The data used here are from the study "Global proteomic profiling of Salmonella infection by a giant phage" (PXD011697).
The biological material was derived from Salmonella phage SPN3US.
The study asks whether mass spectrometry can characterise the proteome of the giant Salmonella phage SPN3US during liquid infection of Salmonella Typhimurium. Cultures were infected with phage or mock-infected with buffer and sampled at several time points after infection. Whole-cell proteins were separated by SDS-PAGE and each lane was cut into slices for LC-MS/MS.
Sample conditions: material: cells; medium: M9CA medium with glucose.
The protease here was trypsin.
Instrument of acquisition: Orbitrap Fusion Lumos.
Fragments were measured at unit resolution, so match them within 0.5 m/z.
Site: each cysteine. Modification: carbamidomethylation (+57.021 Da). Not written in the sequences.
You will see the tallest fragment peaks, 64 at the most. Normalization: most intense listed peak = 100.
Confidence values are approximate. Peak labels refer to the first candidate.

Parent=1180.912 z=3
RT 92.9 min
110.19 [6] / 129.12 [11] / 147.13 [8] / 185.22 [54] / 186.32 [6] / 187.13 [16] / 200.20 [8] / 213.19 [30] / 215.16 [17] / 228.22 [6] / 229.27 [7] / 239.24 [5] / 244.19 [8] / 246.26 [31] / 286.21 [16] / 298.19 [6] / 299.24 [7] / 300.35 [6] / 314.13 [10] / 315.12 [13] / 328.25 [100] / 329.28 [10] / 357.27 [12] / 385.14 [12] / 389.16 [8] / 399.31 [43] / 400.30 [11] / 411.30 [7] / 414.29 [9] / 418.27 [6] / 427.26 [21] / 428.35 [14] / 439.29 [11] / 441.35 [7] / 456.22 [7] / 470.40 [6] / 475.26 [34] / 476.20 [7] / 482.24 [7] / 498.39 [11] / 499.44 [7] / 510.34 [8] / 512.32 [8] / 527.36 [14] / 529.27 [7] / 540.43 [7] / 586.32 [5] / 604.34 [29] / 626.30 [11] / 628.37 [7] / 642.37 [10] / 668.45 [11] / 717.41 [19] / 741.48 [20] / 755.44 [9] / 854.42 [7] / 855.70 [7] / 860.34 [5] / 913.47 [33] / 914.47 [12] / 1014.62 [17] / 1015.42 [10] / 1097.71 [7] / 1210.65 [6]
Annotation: 147.13 (y1) | 246.26 (y2) | 418.27 (y4) | 475.26 (y5) | 604.34 (y6) | 717.41 (y7) | 913.47 (y9) | 1014.62 (y10) | 213.19 (b2) | 328.25 (b3) | 427.26 (b4) | 498.39 (b5) | 626.30 (b6) | 741.48 (b7) | 854.42 (b8) | 129.12 (y1-H2O) | 228.22 (y2-H2O) | 586.32 (y6-H2O) | 185.22 (a2) | 399.31 (a4) | 470.40 (a5) | 110.19 (Imm-H) | 476.20 (y5+i) | 914.47 (y9+i) | 1015.42 (y10+i)
Shortlist: {"LVDVAQDLVVTEDDCGTHEGILM[+15.9949]TPVIEGGDVK": "99%"}
Calculated monoisotopic mass: 3539.7011 Da
Share of listed intensity explained: 60%
Bond coverage: 15 of 32
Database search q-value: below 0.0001
Observed mass: 3539.714 Da
Order not fixed by the main ion series: L1-V2, V9-M23, P25-V26, G30-D31